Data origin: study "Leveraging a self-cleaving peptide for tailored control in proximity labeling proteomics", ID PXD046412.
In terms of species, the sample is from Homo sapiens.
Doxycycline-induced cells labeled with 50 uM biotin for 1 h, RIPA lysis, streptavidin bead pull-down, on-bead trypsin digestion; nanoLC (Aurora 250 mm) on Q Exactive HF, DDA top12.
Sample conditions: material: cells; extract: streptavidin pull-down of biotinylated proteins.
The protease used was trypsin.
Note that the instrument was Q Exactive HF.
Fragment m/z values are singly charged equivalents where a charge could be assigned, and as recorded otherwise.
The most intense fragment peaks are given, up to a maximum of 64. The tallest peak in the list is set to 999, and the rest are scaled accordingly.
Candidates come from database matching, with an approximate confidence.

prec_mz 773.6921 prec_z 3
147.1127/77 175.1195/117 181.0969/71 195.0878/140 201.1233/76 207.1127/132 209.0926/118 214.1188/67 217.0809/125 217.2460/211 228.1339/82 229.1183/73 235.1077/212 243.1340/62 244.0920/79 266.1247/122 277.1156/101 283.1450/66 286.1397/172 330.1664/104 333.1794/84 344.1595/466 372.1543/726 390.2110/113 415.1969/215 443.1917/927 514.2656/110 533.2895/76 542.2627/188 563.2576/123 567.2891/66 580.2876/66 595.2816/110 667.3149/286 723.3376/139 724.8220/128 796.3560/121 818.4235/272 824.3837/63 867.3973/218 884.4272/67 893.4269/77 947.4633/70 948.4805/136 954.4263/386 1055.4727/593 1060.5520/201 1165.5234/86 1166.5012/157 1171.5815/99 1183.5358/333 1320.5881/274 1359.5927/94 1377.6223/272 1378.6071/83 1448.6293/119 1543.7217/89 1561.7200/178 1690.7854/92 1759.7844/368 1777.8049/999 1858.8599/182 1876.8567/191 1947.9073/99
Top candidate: PELSDSANNIHFMRQSEMGR [0.40]
Precursor neutral mass: 2318.054 Da
Peak identities: 175.1195 y1 +R, 1690.7854 y14, 1777.8049 y15 +S, 1759.7844 y15-H2O, 209.0926 b2-H2O, 796.3560 b8-H2O